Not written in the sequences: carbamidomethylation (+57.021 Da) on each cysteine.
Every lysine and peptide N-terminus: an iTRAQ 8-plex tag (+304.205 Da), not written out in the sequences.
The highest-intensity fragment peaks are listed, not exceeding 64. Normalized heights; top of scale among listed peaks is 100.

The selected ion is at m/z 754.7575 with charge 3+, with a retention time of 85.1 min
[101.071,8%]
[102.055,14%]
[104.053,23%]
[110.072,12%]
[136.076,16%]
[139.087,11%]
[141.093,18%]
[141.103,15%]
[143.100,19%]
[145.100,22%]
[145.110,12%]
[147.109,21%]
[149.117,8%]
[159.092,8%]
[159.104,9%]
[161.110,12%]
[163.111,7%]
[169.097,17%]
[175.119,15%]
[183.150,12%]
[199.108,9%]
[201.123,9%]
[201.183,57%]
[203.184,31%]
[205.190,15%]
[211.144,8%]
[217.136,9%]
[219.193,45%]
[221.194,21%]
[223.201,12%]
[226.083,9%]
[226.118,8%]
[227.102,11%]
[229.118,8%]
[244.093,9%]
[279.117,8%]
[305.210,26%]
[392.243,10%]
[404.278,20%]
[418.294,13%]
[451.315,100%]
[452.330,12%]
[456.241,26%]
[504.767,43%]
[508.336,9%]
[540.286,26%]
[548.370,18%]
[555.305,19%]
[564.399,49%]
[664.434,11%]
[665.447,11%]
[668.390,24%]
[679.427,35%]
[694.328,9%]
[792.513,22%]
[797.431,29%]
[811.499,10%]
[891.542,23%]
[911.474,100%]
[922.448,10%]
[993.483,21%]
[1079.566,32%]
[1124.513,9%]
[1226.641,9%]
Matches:
* SYLENPAFMLLDLK, 0.99
Mods: only the fixed ones | Chemical formula: C91[13C]14H168N22[15N]2O28S | Explained intensity: 40% | Protein match: Lipoamide acyltransferase component of branched-chain alpha-keto acid dehydrogenase complex, mitochondrial (DBT, P11182) | Protein positions: 469-482 | Species: Homo sapiens | Neutral mass: 2261.251 Da | Order not shown by the fragments: P6-A7, M9-L10
Ion assignments: y1 at 451.315; y2 at 564.399; y3 at 679.427; y4 at 792.513; b1 at 392.243; b2 at 555.305; b3 at 668.390; b4 at 797.431; b5 at 911.474; b7 at 1079.566; b8 at 1226.641; imm E at 102.055; imm M at 104.053; imm Y at 136.076; intact tag at 305.210

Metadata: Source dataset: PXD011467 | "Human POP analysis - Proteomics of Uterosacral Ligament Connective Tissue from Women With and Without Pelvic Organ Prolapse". organism=Homo sapiens. Experimental condition: material: uterosacral ligament connective tissue. For digestion, trypsin was used. Spectra from Q Exactive.